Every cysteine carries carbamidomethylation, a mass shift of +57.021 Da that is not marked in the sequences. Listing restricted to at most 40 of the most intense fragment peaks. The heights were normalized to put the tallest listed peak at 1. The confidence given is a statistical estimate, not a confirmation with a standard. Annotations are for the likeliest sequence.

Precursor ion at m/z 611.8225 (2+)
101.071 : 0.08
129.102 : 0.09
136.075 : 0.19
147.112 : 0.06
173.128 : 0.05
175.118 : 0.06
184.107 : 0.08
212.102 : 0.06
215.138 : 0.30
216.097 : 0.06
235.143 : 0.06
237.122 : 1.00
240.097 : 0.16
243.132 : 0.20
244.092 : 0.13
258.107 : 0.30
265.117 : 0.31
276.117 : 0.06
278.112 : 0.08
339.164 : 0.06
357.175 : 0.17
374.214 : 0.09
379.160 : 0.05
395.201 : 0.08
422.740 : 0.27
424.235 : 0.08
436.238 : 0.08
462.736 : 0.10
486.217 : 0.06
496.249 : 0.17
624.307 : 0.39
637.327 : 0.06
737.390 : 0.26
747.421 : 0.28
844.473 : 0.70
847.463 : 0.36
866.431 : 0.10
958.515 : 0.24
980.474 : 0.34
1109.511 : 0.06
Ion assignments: 147.112: y1; 436.238: y4; 747.421: y7; 374.214: y7^2; 844.473: y8; 422.740: y8^2; 958.515: y9; 265.117: b2; 379.160: b3; 129.102: y1-18; 237.122: a2; 184.107: int NP-28; 212.102: int NP; 215.138: int TI; 278.112: int YN; 136.075: imm Y
Candidate: TYNPPTITSTK
Confidence: high, 90%
Chemical formula: C54H87N13O19
Calculated mass: 1221.6241 Da
Precursor error: +5.2 ppm
Cleavages seen: 5 of 10
Taxon: Dictyostelium discoideum
Observed mass: 1221.630 Da

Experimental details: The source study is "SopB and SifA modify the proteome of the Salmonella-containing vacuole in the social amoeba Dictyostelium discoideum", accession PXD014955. The study covers Dictyostelium discoideum and Salmonella enterica subsp. enterica serovar Typhimurium str. 14028S. Conditions of this sample: fraction: gel slice 4. The enzyme used for digestion was trypsin. MS2 spectra: HCD, acquired on Q Exactive.